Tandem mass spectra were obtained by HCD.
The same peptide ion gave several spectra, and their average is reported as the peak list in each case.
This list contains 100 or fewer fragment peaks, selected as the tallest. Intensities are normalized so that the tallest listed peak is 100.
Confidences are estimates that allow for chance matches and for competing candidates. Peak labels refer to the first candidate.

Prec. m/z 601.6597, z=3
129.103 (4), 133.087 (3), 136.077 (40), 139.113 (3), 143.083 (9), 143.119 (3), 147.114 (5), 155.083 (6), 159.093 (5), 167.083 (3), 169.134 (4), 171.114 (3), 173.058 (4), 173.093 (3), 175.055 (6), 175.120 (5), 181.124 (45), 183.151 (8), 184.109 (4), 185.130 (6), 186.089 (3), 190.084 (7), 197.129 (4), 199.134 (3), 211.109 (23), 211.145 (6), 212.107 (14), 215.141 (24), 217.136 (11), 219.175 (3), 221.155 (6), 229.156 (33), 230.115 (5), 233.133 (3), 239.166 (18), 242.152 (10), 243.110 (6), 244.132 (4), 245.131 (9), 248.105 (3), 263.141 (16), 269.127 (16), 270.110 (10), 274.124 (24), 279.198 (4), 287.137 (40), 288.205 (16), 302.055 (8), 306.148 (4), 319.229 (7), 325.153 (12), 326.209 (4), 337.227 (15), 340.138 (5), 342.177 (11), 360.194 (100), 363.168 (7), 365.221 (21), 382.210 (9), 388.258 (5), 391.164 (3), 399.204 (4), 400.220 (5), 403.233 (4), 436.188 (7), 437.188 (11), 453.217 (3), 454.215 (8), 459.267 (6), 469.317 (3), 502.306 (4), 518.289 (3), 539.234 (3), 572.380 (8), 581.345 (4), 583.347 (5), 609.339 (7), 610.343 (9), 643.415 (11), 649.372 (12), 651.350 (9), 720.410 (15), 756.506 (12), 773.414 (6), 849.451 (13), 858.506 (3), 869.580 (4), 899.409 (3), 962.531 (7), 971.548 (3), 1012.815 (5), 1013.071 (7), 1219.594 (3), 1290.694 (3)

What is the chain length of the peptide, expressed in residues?
Residues: 16.

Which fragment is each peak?
287.137 b3; 288.205 y2; 269.127 b3-H2O; 720.410 y6; 849.451 y7; 649.372 y5; 382.210 b4-H2O; 143.083 b2; 962.531 y8; 400.220 b4; 175.120 y1; 403.233 y3; 502.306 y4; 1290.694 y11

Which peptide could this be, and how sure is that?
AAT(+43.01)ILAEQLEAFVDLR
Reliability: very high, 99%